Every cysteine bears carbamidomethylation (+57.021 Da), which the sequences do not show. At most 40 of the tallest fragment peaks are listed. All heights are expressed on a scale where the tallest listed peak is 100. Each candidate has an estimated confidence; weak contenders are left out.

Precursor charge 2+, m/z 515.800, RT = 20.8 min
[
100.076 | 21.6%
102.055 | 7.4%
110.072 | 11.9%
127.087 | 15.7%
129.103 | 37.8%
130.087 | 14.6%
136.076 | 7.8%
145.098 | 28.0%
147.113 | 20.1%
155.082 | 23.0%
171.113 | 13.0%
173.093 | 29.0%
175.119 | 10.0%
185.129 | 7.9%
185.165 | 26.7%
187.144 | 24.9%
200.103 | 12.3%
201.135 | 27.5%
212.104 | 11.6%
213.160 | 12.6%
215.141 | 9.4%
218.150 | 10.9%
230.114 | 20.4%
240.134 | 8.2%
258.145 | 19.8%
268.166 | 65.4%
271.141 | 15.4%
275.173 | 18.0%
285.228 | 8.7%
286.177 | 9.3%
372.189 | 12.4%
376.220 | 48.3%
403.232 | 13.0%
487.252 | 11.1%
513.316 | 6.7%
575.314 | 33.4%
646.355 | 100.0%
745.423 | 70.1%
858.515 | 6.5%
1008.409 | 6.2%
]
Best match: ATIVAAQTQK
Conf.: confident
Modified residues: none | Formula: C44H79N13O15 | Calculated monoisotopic mass: 1029.5819 Da | Matched intensity: 81% | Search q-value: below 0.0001 | Source protein: Methyl-accepting chemotaxis protein (HMPREF9195_00042, A0AA87THI4) | Measured neutral mass: 1029.585 Da
Assigned peaks: y1 +K (147.113), y2 +Q (275.173), y3 +T (376.220), y5 +AQ (575.314), y6 +A (646.355), y7 +V (745.423), y8 +I (858.515), b2 +AT (173.093), b3 +I (286.177), y1-H2O (129.103), y1-NH3 (130.087), y2-NH3 (258.145), y4-NH3 (487.252), b2-H2O (155.082), b3-H2O (268.166), a2 (145.098), VA internal (171.113), IV-CO internal (185.165), TI-CO internal (187.144), AQ internal (200.103), QT-H2O internal (212.104), IV internal (213.160), TI internal (215.141), QT internal (230.114), AAQ internal (271.141), AAQT internal (372.189)

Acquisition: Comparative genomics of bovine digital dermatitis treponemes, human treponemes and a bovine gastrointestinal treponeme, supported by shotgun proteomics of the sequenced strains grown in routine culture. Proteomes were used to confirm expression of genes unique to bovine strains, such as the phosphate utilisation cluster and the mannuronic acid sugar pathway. Sample details: material: cell pellet. The sample was digested using trypsin. The instrument was Q Exactive.